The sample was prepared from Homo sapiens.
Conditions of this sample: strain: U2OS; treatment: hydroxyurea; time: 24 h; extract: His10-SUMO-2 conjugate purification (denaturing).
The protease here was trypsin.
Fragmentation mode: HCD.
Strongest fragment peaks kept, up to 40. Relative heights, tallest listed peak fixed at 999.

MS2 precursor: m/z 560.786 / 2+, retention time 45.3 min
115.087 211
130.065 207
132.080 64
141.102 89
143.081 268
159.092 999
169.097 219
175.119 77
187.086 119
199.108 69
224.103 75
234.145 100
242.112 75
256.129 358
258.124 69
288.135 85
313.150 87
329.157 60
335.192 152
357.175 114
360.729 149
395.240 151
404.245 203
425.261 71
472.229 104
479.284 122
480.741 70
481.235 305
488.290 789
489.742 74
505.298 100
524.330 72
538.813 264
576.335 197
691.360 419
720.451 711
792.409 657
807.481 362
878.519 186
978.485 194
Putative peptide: AAWTDAGLTSK
Estimated confidence: near certain, 99%
PTMs: none
Monoisotopic mass: 1119.5560 Da
Share of listed intensity explained: 47%
Bonds covered: 7 of 10
From protein: PR domain zinc finger protein 2 (PRDM2, Q13029)
Residues: 761-771
Organism: Homo sapiens
Order not shown by the fragments: G7-L8, S10-K11
Labelled peaks:
115.087 211 <a2+>
130.065 207 <unknown>
132.080 64 <unknown>
141.102 89 <unknown>
143.081 268 <b2+>
159.092 999 <immonium W>
169.097 219 <unknown>
175.119 77 <unknown>
187.086 119 <unknown>
199.108 69 <unknown>
224.103 75 <unknown>
234.145 100 <y2+>
242.112 75 <unknown>
256.129 358 <unknown>
258.124 69 <int(AW)>
288.135 85 <int(WT)>
313.150 87 <unknown>
329.157 60 <b3+>
335.192 152 <y3+>
357.175 114 <int(DAGL)>
360.729 149 <unknown>
395.240 151 <unknown>
404.245 203 <unknown>
425.261 71 <unknown>
472.229 104 <unknown>
479.284 122 <unknown>
480.741 70 <y9-H2O++>
481.235 305 <y9-NH3++>
488.290 789 <unknown>
489.742 74 <y9++>
505.298 100 <y5+>
524.330 72 <unknown>
538.813 264 <unknown>
576.335 197 <y6+>
691.360 419 <y7+>
720.451 711 <unknown>
792.409 657 <y8+>
807.481 362 <unknown>
878.519 186 <unknown>
978.485 194 <y9+>